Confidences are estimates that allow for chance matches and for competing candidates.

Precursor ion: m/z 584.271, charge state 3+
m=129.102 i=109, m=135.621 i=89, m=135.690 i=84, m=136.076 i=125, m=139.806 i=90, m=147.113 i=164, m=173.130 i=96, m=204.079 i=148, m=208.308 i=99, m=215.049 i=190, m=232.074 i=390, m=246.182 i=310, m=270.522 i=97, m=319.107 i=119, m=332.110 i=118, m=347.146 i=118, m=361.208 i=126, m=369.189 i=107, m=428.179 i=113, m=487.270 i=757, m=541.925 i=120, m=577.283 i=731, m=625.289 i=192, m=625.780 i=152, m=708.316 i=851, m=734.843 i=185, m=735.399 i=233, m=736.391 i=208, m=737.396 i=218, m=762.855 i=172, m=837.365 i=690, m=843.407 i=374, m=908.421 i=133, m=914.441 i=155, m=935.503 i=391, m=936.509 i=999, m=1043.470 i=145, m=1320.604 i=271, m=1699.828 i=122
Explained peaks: y1-H2O = 129.102, y1 = 147.113, y2 = 246.182, int SED = 332.110, y3 = 361.208, int PSDGA = 428.179, b4 = 487.270, y5 = 577.283, y6 = 708.316, y7 = 837.365, b8 = 843.407, b9 = 914.441, b10 = 1043.470
Possible identities:
  KQMVPSDGAEMSEDVK, probability 99%
Formula: C71H119N19O28S2
Organism: Trichoplusia ni
Measured neutral mass: 1749.791 Da
Order not fixed by the main ion series: K1-V4, P5-G8, S12-E13

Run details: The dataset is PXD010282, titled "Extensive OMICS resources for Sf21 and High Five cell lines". Organisms in this study: Spodoptera frugiperda and Trichoplusia ni. The sample: strain: High Five; material: cells; extract: tryptic peptides, high pH reversed-phase prefractionated; method: MaxQuant Andromeda peak list, HCD FTMS. The digestion used trypsin. Note that fragments of known charge are reported as if singly charged.